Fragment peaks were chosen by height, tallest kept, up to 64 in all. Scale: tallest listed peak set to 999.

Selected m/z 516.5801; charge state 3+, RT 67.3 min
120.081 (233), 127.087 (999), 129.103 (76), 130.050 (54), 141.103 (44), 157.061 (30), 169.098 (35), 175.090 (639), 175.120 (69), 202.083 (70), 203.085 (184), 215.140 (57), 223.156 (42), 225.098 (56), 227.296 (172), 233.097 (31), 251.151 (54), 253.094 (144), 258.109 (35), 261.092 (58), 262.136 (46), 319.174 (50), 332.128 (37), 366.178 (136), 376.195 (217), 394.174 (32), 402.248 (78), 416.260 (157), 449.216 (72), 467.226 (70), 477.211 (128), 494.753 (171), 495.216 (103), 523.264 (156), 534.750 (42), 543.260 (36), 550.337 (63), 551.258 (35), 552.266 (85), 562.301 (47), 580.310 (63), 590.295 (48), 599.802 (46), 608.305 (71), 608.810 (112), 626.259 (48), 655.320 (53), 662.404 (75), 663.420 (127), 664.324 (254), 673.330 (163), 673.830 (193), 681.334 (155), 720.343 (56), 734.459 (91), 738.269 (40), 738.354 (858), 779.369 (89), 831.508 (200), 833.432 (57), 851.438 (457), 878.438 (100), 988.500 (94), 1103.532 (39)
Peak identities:
| m/z | ion |
|---|---|
| 175.120 | y1 +R |
| 319.174 | y3 +GS |
| 376.195 | y4 +G |
| 523.264 | y5 +F |
| 262.136 | y5++ |
| 681.334 | y7 +GT |
| 738.354 | y8 +G |
| 851.438 | y9 +L |
| 988.500 | y10 +H |
| 494.753 | y10++ |
| 1103.532 | y11 +D |
| 552.266 | y11++ |
| 608.810 | y12++ +L |
| 673.330 | y13++ +E |
| 203.085 | b2 +AM |
| 332.128 | b3 +E |
| 720.343 | y8-H2O |
| 833.432 | y9-H2O |
| 543.260 | y11-H2O++ |
| 599.802 | y12-H2O++ |
| 664.324 | y13-H2O++ |
| 175.090 | a2 |
| 202.083 | int(GGS) |
| 223.156 | int(HL-CO) |
| 225.098 | int(DH-CO) |
| 233.097 | int(ME-CO) |
| 251.151 | int(HL) |
| 253.094 | int(DH) |
| 261.092 | int(ME) |
| 366.178 | int(LDH) |
| 120.081 | immonium F |
| 673.830 | y13++ iso1 |
Ranking:
1. AMELDHLGGTFGGSR, very strong
PTMs: none
Calculated mass: 1546.7198 Da
Error: -0.9 ppm
Intensity explained: 60%
Backbone bonds with an ion: 11 of 14
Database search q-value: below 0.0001
Measured neutral mass: 1546.718 Da
Residues the ladder does not order: A1-M2, G9-T10, G13-S14

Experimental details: Sample organism: Arabidopsis thaliana. The sample: strain: Col-0; material: seedlings, 7-day-old; extract: streptavidin pull-down of biotinylated proteins, on-bead trypsin digest. Enzyme used for proteolysis: trypsin. Data were collected with HCD fragmentation on Orbitrap Exploris 480.